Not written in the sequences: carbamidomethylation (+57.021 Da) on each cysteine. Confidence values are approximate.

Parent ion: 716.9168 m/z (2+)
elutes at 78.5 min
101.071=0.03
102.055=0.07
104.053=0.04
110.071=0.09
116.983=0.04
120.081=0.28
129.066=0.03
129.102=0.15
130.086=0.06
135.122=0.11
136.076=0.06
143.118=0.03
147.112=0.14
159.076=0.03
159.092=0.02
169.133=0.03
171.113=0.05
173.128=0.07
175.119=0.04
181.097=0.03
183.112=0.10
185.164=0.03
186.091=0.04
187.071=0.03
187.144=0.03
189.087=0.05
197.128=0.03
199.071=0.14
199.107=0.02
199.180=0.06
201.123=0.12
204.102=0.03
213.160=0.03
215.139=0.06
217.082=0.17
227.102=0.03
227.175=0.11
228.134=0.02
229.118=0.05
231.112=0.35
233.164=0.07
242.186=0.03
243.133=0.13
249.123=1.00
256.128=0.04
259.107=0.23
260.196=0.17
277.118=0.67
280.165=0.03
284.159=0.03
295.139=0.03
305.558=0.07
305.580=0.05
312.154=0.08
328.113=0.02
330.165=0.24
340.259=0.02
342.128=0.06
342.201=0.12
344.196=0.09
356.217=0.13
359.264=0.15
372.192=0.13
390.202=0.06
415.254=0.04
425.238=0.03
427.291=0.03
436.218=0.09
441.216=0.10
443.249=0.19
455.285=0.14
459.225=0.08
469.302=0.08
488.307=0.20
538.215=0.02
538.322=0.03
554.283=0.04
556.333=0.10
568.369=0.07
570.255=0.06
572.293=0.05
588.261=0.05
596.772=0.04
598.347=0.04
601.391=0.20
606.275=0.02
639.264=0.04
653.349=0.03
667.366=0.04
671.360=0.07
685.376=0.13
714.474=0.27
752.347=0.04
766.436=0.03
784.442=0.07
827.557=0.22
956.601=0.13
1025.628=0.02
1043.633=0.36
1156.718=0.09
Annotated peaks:
m/z 249.12: a_2
m/z 277.12: b_2
m/z 1043.63: y_9
m/z 120.08: imm. F
m/z 714.47: y_6
m/z 330.17: internal ISE
m/z 259.11: b_2-H2O
m/z 827.56: y_7
m/z 601.39: y_5
m/z 488.31: y_4
m/z 443.25: internal ISEI
m/z 217.08: internal SE
m/z 260.20: y_2
m/z 359.26: y_3
m/z 129.10: y_1-H2O
m/z 147.11: y_1
m/z 199.07: internal SE-H2O
m/z 455.29: internal IIEV
m/z 356.22: internal EII
m/z 372.19: b_3-H2O
m/z 956.60: y_8
m/z 243.13: internal EI
m/z 201.12: internal IS
m/z 342.20: internal IEV
m/z 227.18: internal II
m/z 183.11: internal IS-H2O
m/z 1156.72: y_10
m/z 312.15: internal ISE-H2O
m/z 469.30: internal EIII
m/z 459.23: b_4-H2O
m/z 102.06: a_1
m/z 173.13: internal IS-CO
m/z 215.14: internal EI-CO
m/z 199.18: internal II-CO
m/z 130.09: y_1-NH3
m/z 390.20: b_3
m/z 189.09: internal SE-CO
m/z 588.26: b_5-H2O
m/z 229.12: internal EV
m/z 213.16: internal VL
m/z 242.19: y_2-H2O
m/z 185.16: internal VL-CO
m/z 1025.63: y_9-H2O
m/z 340.26: internal III
m/z 606.28: b_5
Call: EFISEIIIEVLK (confidence 0.99)
PTMs: none
Molecular formula: C68H113N13O20
Calculated mass: 1431.8225 Da
Mass error: -2.4 ppm
Matched intensity: 70%
Bonds covered: 10 of 11
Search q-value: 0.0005
Neutral mass: 1431.819 Da
Specificity: one end was not made by the enzyme
Stretches of unproven order: E1-F2

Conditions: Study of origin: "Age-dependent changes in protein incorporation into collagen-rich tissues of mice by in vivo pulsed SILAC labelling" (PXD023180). The biological material was derived from Mus musculus. Recorded for this sample: treatment: pulsed SILAC heavy lysine diet. The protein sample was treated with trypsin for digestion. The peptide ions were fragmented by HCD.